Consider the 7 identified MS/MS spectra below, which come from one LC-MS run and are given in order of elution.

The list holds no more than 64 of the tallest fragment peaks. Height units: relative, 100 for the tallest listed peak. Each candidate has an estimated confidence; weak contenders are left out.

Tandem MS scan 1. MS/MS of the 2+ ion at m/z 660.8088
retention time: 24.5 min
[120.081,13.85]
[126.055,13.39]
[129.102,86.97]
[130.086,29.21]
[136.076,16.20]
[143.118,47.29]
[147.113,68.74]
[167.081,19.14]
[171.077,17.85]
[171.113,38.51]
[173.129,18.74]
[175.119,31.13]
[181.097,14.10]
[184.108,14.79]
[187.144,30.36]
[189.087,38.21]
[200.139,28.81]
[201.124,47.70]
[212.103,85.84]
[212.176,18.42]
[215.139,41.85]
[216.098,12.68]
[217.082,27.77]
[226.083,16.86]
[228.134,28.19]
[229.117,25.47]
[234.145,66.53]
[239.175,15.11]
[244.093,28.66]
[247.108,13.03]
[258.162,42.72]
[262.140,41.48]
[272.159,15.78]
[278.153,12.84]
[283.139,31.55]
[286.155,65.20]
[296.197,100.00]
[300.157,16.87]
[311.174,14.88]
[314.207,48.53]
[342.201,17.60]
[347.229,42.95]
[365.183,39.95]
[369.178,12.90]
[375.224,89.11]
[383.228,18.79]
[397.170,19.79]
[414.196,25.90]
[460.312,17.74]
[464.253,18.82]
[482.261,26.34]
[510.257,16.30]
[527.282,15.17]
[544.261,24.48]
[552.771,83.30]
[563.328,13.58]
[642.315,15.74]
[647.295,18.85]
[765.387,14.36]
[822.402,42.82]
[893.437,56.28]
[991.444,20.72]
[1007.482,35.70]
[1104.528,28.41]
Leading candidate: SEPNAGSDVVSMK
Assignment confidence: almost certain, 99%
Theoretical neutral mass: 1319.6027 Da | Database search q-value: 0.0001 | Peptide ends: one end was not made by the enzyme
Peak labels:
[120.081,13.85] "unknown"
[126.055,13.39] "unknown"
[129.102,86.97] "y1-H2O+"
[130.086,29.21] "y1-NH3+"
[136.076,16.20] "unknown"
[143.118,47.29] "unknown"
[147.113,68.74] "y1+"
[167.081,19.14] "unknown"
[171.077,17.85] "unknown"
[171.113,38.51] "unknown"
[173.129,18.74] "unknown"
[175.119,31.13] "unknown"
[181.097,14.10] "unknown"
[184.108,14.79] "unknown"
[187.144,30.36] "unknown"
[189.087,38.21] "a2+"
[200.139,28.81] "unknown"
[201.124,47.70] "unknown"
[212.103,85.84] "unknown"
[212.176,18.42] "unknown"
[215.139,41.85] "unknown"
[216.098,12.68] "internal AGS"
[217.082,27.77] "b2+"
[226.083,16.86] "unknown"
[228.134,28.19] "unknown"
[229.117,25.47] "unknown"
[234.145,66.53] "unknown"
[239.175,15.11] "unknown"
[244.093,28.66] "unknown"
[247.108,13.03] "unknown"
[258.162,42.72] "unknown"
[262.140,41.48] "unknown"
[272.159,15.78] "unknown"
[278.153,12.84] "y2+"
[283.139,31.55] "internal PNA"
[286.155,65.20] "unknown"
[296.197,100.00] "unknown"
[300.157,16.87] "unknown"
[311.174,14.88] "unknown"
[314.207,48.53] "unknown"
[342.201,17.60] "unknown"
[347.229,42.95] "unknown"
[365.183,39.95] "y3+"
[369.178,12.90] "unknown"
[375.224,89.11] "unknown"
[383.228,18.79] "unknown"
[397.170,19.79] "unknown"
[414.196,25.90] "unknown"
[460.312,17.74] "unknown"
[464.253,18.82] "y4+"
[482.261,26.34] "unknown"
[510.257,16.30] "unknown"
[527.282,15.17] "unknown"
[544.261,24.48] "y11-NH3++"
[552.771,83.30] "y11++"
[563.328,13.58] "y5+"
[642.315,15.74] "unknown"
[647.295,18.85] "unknown"
[765.387,14.36] "y7+"
[822.402,42.82] "y8+"
[893.437,56.28] "y9+"
[991.444,20.72] "unknown"
[1007.482,35.70] "y10+"
[1104.528,28.41] "y11+"

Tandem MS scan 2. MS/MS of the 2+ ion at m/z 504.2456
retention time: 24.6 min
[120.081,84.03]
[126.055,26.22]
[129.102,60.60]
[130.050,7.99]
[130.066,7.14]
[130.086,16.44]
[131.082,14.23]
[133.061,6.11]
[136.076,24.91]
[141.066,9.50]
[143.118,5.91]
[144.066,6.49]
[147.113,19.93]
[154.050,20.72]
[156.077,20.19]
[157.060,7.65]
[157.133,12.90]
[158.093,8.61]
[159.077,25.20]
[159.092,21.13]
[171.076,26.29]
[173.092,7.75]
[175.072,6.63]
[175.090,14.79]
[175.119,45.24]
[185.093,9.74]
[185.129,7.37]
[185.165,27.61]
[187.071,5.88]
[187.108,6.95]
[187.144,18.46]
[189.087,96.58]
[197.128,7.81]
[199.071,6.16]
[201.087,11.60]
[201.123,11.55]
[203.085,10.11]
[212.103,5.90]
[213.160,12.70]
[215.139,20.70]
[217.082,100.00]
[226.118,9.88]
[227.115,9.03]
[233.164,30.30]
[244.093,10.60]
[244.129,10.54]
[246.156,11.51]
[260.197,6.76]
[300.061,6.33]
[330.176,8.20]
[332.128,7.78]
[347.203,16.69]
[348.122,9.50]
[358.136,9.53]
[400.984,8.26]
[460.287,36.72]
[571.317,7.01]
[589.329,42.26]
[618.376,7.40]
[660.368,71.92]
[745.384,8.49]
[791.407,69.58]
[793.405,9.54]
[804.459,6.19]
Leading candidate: SEMAELTAR
Assignment confidence: almost certain, 99%
Theoretical neutral mass: 1006.4753 Da | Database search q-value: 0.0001 | Peptide ends: one end was not made by the enzyme
Peak labels:
[120.081,84.03] "unknown"
[126.055,26.22] "unknown"
[129.102,60.60] "unknown"
[130.050,7.99] "unknown"
[130.066,7.14] "unknown"
[130.086,16.44] "unknown"
[131.082,14.23] "unknown"
[133.061,6.11] "unknown"
[136.076,24.91] "unknown"
[141.066,9.50] "unknown"
[143.118,5.91] "unknown"
[144.066,6.49] "unknown"
[147.113,19.93] "unknown"
[154.050,20.72] "unknown"
[156.077,20.19] "unknown"
[157.060,7.65] "unknown"
[157.133,12.90] "unknown"
[158.093,8.61] "y1-NH3+"
[159.077,25.20] "unknown"
[159.092,21.13] "unknown"
[171.076,26.29] "unknown"
[173.092,7.75] "internal TA"
[175.072,6.63] "unknown"
[175.090,14.79] "internal MA-CO"
[175.119,45.24] "y1+"
[185.093,9.74] "unknown"
[185.129,7.37] "unknown"
[185.165,27.61] "unknown"
[187.071,5.88] "unknown"
[187.108,6.95] "unknown"
[187.144,18.46] "internal LT-CO"
[189.087,96.58] "a2+"
[197.128,7.81] "internal LT-H2O"
[199.071,6.16] "b2-H2O+"
[201.087,11.60] "internal AE"
[201.123,11.55] "unknown"
[203.085,10.11] "internal MA"
[212.103,5.90] "unknown"
[213.160,12.70] "unknown"
[215.139,20.70] "internal LT"
[217.082,100.00] "b2+"
[226.118,9.88] "unknown"
[227.115,9.03] "unknown"
[233.164,30.30] "unknown"
[244.093,10.60] "unknown"
[244.129,10.54] "unknown"
[246.156,11.51] "y2+"
[260.197,6.76] "unknown"
[300.061,6.33] "unknown"
[330.176,8.20] "y3-NH3+"
[332.128,7.78] "internal EMA"
[347.203,16.69] "y3+"
[348.122,9.50] "b3+"
[358.136,9.53] "unknown"
[400.984,8.26] "unknown"
[460.287,36.72] "y4+"
[571.317,7.01] "y5-H2O+"
[589.329,42.26] "y5+"
[618.376,7.40] "unknown"
[660.368,71.92] "y6+"
[745.384,8.49] "unknown"
[791.407,69.58] "y7+"
[793.405,9.54] "unknown"
[804.459,6.19] "unknown"

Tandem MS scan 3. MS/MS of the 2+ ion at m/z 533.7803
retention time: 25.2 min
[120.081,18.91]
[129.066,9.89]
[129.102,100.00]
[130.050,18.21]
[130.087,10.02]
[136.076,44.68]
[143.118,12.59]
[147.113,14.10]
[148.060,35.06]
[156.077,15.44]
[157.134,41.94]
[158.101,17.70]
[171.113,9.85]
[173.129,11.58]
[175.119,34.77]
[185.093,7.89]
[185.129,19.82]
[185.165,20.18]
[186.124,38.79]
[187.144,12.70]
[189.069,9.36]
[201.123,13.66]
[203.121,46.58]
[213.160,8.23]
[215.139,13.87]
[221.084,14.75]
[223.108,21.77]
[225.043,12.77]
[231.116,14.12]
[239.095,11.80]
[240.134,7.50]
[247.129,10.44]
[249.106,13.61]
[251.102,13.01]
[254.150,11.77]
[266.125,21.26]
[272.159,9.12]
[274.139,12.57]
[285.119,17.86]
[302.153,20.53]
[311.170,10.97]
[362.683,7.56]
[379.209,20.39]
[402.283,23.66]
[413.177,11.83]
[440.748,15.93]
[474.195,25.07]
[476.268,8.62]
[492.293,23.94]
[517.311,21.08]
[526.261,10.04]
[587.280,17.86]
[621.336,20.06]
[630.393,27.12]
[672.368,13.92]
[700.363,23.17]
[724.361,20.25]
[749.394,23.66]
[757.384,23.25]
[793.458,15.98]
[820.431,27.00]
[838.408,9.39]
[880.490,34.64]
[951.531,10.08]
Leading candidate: HQILEQAVE
Assignment confidence: almost certain, 99%
Theoretical neutral mass: 1065.5455 Da | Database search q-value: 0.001 | Peptide ends: one end was not made by the enzyme
Peak labels:
[120.081,18.91] "unknown"
[129.066,9.89] "unknown"
[129.102,100.00] "unknown"
[130.050,18.21] "y1-H2O+"
[130.087,10.02] "unknown"
[136.076,44.68] "unknown"
[143.118,12.59] "unknown"
[147.113,14.10] "unknown"
[148.060,35.06] "y1+"
[156.077,15.44] "unknown"
[157.134,41.94] "unknown"
[158.101,17.70] "unknown"
[171.113,9.85] "unknown"
[173.129,11.58] "unknown"
[175.119,34.77] "unknown"
[185.093,7.89] "unknown"
[185.129,19.82] "unknown"
[185.165,20.18] "unknown"
[186.124,38.79] "unknown"
[187.144,12.70] "unknown"
[189.069,9.36] "unknown"
[201.123,13.66] "unknown"
[203.121,46.58] "unknown"
[213.160,8.23] "unknown"
[215.139,13.87] "unknown"
[221.084,14.75] "unknown"
[223.108,21.77] "unknown"
[225.043,12.77] "unknown"
[231.116,14.12] "unknown"
[239.095,11.80] "unknown"
[240.134,7.50] "unknown"
[247.129,10.44] "y2+"
[249.106,13.61] "unknown"
[251.102,13.01] "unknown"
[254.150,11.77] "unknown"
[266.125,21.26] "b2+"
[272.159,9.12] "unknown"
[274.139,12.57] "unknown"
[285.119,17.86] "unknown"
[302.153,20.53] "unknown"
[311.170,10.97] "b5++"
[362.683,7.56] "unknown"
[379.209,20.39] "b3+"
[402.283,23.66] "unknown"
[413.177,11.83] "unknown"
[440.748,15.93] "unknown"
[474.195,25.07] "unknown"
[476.268,8.62] "unknown"
[492.293,23.94] "b4+"
[517.311,21.08] "unknown"
[526.261,10.04] "unknown"
[587.280,17.86] "unknown"
[621.336,20.06] "b5+"
[630.393,27.12] "unknown"
[672.368,13.92] "unknown"
[700.363,23.17] "unknown"
[724.361,20.25] "unknown"
[749.394,23.66] "b6+"
[757.384,23.25] "unknown"
[793.458,15.98] "unknown"
[820.431,27.00] "b7+"
[838.408,9.39] "unknown"
[880.490,34.64] "unknown"
[951.531,10.08] "unknown"

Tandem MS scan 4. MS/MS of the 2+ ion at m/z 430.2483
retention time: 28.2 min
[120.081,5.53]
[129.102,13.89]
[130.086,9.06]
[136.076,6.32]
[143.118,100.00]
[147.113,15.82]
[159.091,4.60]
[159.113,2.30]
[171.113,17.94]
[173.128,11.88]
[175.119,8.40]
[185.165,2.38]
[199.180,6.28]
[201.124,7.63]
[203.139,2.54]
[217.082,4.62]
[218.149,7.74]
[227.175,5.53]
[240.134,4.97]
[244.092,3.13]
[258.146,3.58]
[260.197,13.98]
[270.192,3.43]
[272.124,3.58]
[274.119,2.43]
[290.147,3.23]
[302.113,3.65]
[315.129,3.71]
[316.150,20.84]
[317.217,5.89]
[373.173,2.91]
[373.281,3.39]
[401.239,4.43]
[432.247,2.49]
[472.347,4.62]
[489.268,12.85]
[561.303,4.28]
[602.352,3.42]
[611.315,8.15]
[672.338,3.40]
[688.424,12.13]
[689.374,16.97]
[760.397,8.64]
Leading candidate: GLSIGDVAK
Assignment confidence: highly likely, 95%
Theoretical neutral mass: 858.4811 Da | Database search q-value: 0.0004 | Peptide ends: one end was not made by the enzyme
Peak labels:
[120.081,5.53] "unknown"
[129.102,13.89] "y1-H2O+"
[130.086,9.06] "y1-NH3+"
[136.076,6.32] "unknown"
[143.118,100.00] "a2+"
[147.113,15.82] "y1+"
[159.091,4.60] "unknown"
[159.113,2.30] "unknown"
[171.113,17.94] "b2+"
[173.128,11.88] "unknown"
[175.119,8.40] "unknown"
[185.165,2.38] "unknown"
[199.180,6.28] "unknown"
[201.124,7.63] "y2-NH3+"
[203.139,2.54] "unknown"
[217.082,4.62] "unknown"
[218.149,7.74] "y2+"
[227.175,5.53] "unknown"
[240.134,4.97] "b3-H2O+"
[244.092,3.13] "unknown"
[258.146,3.58] "b3+"
[260.197,13.98] "unknown"
[270.192,3.43] "unknown"
[272.124,3.58] "internal GDV"
[274.119,2.43] "unknown"
[290.147,3.23] "unknown"
[302.113,3.65] "unknown"
[315.129,3.71] "unknown"
[316.150,20.84] "unknown"
[317.217,5.89] "y3+"
[373.173,2.91] "internal SIGD"
[373.281,3.39] "unknown"
[401.239,4.43] "unknown"
[432.247,2.49] "y4+"
[472.347,4.62] "unknown"
[489.268,12.85] "y5+"
[561.303,4.28] "unknown"
[602.352,3.42] "y6+"
[611.315,8.15] "unknown"
[672.338,3.40] "unknown"
[688.424,12.13] "unknown"
[689.374,16.97] "y7+"
[760.397,8.64] "unknown"

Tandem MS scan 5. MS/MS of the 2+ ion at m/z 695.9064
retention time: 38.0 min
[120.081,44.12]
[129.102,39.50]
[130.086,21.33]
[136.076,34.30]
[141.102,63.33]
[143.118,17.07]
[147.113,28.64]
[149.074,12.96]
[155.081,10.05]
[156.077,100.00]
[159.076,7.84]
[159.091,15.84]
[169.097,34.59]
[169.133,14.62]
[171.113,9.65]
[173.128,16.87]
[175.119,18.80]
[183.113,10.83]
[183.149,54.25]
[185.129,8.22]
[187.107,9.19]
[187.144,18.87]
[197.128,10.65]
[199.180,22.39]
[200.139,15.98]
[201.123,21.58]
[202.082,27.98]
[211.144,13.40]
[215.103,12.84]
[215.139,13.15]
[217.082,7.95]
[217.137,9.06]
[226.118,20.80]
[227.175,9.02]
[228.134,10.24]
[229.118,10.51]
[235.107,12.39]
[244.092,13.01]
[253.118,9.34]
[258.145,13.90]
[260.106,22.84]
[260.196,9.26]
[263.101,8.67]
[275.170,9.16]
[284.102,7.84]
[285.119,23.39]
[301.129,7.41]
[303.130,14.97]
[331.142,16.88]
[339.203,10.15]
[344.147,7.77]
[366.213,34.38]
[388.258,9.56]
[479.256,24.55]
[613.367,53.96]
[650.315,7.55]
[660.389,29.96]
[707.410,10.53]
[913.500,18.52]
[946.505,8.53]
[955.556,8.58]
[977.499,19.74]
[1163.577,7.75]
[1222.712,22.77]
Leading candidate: APPGLTQIPQIQK
Assignment confidence: almost certain, 99%
Theoretical neutral mass: 1389.7980 Da | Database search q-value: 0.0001 | Peptide ends: one end was not made by the enzyme
Peak labels:
[120.081,44.12] "unknown"
[129.102,39.50] "y1-H2O+"
[130.086,21.33] "y1-NH3+"
[136.076,34.30] "unknown"
[141.102,63.33] "a2+"
[143.118,17.07] "unknown"
[147.113,28.64] "y1+"
[149.074,12.96] "unknown"
[155.081,10.05] "unknown"
[156.077,100.00] "unknown"
[159.076,7.84] "unknown"
[159.091,15.84] "unknown"
[169.097,34.59] "b2+"
[169.133,14.62] "unknown"
[171.113,9.65] "unknown"
[173.128,16.87] "unknown"
[175.119,18.80] "unknown"
[183.113,10.83] "unknown"
[183.149,54.25] "unknown"
[185.129,8.22] "unknown"
[187.107,9.19] "unknown"
[187.144,18.87] "unknown"
[197.128,10.65] "unknown"
[199.180,22.39] "unknown"
[200.139,15.98] "unknown"
[201.123,21.58] "unknown"
[202.082,27.98] "unknown"
[211.144,13.40] "unknown"
[215.103,12.84] "unknown"
[215.139,13.15] "unknown"
[217.082,7.95] "unknown"
[217.137,9.06] "unknown"
[226.118,20.80] "unknown"
[227.175,9.02] "unknown"
[228.134,10.24] "unknown"
[229.118,10.51] "unknown"
[235.107,12.39] "unknown"
[244.092,13.01] "unknown"
[253.118,9.34] "unknown"
[258.145,13.90] "y2-NH3+"
[260.106,22.84] "unknown"
[260.196,9.26] "unknown"
[263.101,8.67] "unknown"
[275.170,9.16] "y2+"
[284.102,7.84] "unknown"
[285.119,23.39] "unknown"
[301.129,7.41] "unknown"
[303.130,14.97] "unknown"
[331.142,16.88] "unknown"
[339.203,10.15] "internal QIP"
[344.147,7.77] "unknown"
[366.213,34.38] "unknown"
[388.258,9.56] "y3+"
[479.256,24.55] "unknown"
[613.367,53.96] "y5+"
[650.315,7.55] "unknown"
[660.389,29.96] "y12++"
[707.410,10.53] "unknown"
[913.500,18.52] "unknown"
[946.505,8.53] "unknown"
[955.556,8.58] "y8+"
[977.499,19.74] "unknown"
[1163.577,7.75] "unknown"
[1222.712,22.77] "y11+"

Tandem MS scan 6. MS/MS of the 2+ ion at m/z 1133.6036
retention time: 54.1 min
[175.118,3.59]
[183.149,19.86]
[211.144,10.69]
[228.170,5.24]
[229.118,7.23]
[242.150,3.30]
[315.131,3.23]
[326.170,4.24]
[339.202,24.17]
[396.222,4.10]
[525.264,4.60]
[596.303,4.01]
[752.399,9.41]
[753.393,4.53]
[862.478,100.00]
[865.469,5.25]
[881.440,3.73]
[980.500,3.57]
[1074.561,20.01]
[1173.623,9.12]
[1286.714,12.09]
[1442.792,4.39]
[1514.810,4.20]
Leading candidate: VEPIQGEAGVIVPDPGYLTGVR
Assignment confidence: highly likely, 90%
Theoretical neutral mass: 2265.2005 Da | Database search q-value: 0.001 | Peptide ends: one end was not made by the enzyme
Peak labels:
[175.118,3.59] "y1+"
[183.149,19.86] "internal PI-CO"
[211.144,10.69] "internal PI"
[228.170,5.24] "unknown"
[229.118,7.23] "b2+"
[242.150,3.30] "internal IQ"
[315.131,3.23] "internal QGE"
[326.170,4.24] "b3+"
[339.202,24.17] "internal PIQ"
[396.222,4.10] "internal PIQG"
[525.264,4.60] "internal PIQGE"
[596.303,4.01] "internal PIQGEA"
[752.399,9.41] "unknown"
[753.393,4.53] "b7+"
[862.478,100.00] "y8+"
[865.469,5.25] "unknown"
[881.440,3.73] "b9+"
[980.500,3.57] "b10+"
[1074.561,20.01] "y10+"
[1173.623,9.12] "y11+"
[1286.714,12.09] "y12+"
[1442.792,4.39] "y14+"
[1514.810,4.20] "unknown"

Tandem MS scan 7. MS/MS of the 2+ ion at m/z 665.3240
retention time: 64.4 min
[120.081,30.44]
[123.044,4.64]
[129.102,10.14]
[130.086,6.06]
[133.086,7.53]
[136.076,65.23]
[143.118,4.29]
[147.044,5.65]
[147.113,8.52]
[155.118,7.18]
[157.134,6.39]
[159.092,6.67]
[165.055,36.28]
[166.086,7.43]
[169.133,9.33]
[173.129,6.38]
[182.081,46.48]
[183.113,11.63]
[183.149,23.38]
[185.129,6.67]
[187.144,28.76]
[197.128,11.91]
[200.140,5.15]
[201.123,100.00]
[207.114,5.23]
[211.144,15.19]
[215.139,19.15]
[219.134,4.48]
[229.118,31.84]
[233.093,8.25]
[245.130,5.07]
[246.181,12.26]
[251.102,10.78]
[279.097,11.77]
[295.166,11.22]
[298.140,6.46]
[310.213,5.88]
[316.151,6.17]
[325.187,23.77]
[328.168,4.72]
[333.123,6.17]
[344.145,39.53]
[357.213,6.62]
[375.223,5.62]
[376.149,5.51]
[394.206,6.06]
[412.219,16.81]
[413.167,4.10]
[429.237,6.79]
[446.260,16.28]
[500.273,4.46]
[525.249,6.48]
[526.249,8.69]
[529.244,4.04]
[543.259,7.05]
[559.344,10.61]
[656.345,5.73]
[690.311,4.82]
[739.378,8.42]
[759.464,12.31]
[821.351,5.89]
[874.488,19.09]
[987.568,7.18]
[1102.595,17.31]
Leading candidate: YDPINSMLTIY
Assignment confidence: highly likely, 85%
Theoretical neutral mass: 1328.6322 Da | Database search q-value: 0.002 | Peptide ends: one end was not made by the enzyme
Peak labels:
[120.081,30.44] "unknown"
[123.044,4.64] "unknown"
[129.102,10.14] "unknown"
[130.086,6.06] "unknown"
[133.086,7.53] "unknown"
[136.076,65.23] "imm. Y"
[143.118,4.29] "unknown"
[147.044,5.65] "unknown"
[147.113,8.52] "unknown"
[155.118,7.18] "unknown"
[157.134,6.39] "unknown"
[159.092,6.67] "unknown"
[165.055,36.28] "unknown"
[166.086,7.43] "unknown"
[169.133,9.33] "unknown"
[173.129,6.38] "unknown"
[182.081,46.48] "y1+"
[183.113,11.63] "unknown"
[183.149,23.38] "unknown"
[185.129,6.67] "unknown"
[187.144,28.76] "unknown"
[197.128,11.91] "unknown"
[200.140,5.15] "unknown"
[201.123,100.00] "unknown"
[207.114,5.23] "unknown"
[211.144,15.19] "unknown"
[215.139,19.15] "unknown"
[219.134,4.48] "unknown"
[229.118,31.84] "unknown"
[233.093,8.25] "unknown"
[245.130,5.07] "unknown"
[246.181,12.26] "unknown"
[251.102,10.78] "a2+"
[279.097,11.77] "b2+"
[295.166,11.22] "y2+"
[298.140,6.46] "unknown"
[310.213,5.88] "unknown"
[316.151,6.17] "unknown"
[325.187,23.77] "unknown"
[328.168,4.72] "unknown"
[333.123,6.17] "unknown"
[344.145,39.53] "unknown"
[357.213,6.62] "unknown"
[375.223,5.62] "unknown"
[376.149,5.51] "b3+"
[394.206,6.06] "unknown"
[412.219,16.81] "unknown"
[413.167,4.10] "unknown"
[429.237,6.79] "unknown"
[446.260,16.28] "unknown"
[500.273,4.46] "unknown"
[525.249,6.48] "unknown"
[526.249,8.69] "unknown"
[529.244,4.04] "unknown"
[543.259,7.05] "unknown"
[559.344,10.61] "unknown"
[656.345,5.73] "unknown"
[690.311,4.82] "b6+"
[739.378,8.42] "unknown"
[759.464,12.31] "unknown"
[821.351,5.89] "b7+"
[874.488,19.09] "unknown"
[987.568,7.18] "unknown"
[1102.595,17.31] "unknown"

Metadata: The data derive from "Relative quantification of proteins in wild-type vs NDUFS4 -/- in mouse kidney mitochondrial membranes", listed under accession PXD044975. The sample was sourced from Mus musculus. Sample conditions: material: kidney mitochondrial membranes; genotype: Ndufs4 knockout (-/-); health: Leigh syndrome model; time: age 4-5 weeks. The protease here was trypsin. Fragmentation by HCD; spectra measured on Q Exactive HF.